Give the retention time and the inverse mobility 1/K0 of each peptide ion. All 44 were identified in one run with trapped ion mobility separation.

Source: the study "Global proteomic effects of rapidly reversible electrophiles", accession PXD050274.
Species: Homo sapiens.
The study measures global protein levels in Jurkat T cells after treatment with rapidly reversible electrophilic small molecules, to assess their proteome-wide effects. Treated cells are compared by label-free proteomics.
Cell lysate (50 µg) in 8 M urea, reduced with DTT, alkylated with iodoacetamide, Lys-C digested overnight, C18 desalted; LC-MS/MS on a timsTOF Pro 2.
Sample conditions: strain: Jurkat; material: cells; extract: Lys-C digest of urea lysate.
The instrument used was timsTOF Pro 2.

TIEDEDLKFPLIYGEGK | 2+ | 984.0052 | 39.2 min | 1.150
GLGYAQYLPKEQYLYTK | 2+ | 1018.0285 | 35.5 min | 1.216
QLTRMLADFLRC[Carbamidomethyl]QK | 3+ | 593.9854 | 36.6 min | 0.838
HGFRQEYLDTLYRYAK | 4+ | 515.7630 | 31.5 min | 0.793
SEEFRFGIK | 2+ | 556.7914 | 28.7 min | 0.867
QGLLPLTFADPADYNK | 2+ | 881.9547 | 44.3 min | 1.099
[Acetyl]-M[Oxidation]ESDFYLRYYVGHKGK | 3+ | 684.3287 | 31.5 min | 0.909
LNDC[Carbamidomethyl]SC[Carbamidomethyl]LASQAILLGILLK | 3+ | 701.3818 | 53.8 min | 0.930
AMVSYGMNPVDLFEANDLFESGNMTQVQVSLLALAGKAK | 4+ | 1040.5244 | 56.1 min | 1.200
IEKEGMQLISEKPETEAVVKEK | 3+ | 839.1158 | 25.9 min | 1.010
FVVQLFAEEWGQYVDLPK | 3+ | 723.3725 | 53.7 min | 0.912
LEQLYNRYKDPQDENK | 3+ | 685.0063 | 21.9 min | 0.842
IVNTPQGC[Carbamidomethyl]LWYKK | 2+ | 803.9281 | 27.7 min | 1.057
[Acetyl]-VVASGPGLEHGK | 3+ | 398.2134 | 17.0 min | 0.742
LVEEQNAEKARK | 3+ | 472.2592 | 13.0 min | 0.731
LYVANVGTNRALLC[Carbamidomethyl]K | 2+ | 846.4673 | 29.2 min | 1.127
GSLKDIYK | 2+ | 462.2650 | 21.2 min | 0.799
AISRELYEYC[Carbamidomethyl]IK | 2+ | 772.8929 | 29.0 min | 1.016
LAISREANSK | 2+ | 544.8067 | 16.3 min | 0.864
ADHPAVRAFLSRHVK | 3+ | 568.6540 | 21.6 min | 0.835
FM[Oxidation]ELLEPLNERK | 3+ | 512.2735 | 31.2 min | 0.822
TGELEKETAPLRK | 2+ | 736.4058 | 19.7 min | 0.993
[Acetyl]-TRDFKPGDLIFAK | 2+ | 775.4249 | 36.3 min | 1.024
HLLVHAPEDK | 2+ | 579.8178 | 18.7 min | 0.915
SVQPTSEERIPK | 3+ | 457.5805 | 19.2 min | 0.720
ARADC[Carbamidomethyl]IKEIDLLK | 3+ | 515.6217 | 29.0 min | 0.799
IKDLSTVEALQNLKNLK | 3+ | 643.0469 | 34.7 min | 0.923
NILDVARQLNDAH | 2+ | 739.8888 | 35.6 min | 1.015
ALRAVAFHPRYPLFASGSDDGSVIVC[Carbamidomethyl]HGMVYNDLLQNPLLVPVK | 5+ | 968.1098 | 44.2 min | 1.122
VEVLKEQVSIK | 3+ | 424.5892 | 26.4 min | 0.733
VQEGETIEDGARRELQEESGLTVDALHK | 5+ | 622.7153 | 34.4 min | 0.875
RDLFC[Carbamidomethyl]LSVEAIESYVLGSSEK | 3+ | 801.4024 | 54.0 min | 1.019
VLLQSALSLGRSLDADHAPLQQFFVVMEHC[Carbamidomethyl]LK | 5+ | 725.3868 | 51.5 min | 0.967
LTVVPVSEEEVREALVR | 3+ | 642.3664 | 40.6 min | 0.821
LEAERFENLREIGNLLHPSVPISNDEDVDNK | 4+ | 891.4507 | 39.5 min | 1.001
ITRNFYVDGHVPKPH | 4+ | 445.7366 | 23.0 min | 0.725
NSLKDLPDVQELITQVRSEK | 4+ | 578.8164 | 40.6 min | 0.837
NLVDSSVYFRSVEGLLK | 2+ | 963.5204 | 44.7 min | 1.182
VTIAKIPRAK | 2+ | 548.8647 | 19.6 min | 0.896
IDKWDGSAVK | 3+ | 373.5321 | 20.7 min | 0.707
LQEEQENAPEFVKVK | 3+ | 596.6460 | 26.4 min | 0.857
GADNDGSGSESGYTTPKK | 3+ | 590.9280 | 14.9 min | 0.809
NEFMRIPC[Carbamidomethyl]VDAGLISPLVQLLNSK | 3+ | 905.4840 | 53.6 min | 0.969
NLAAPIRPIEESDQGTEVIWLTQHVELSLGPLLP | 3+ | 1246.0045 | 55.9 min | 1.175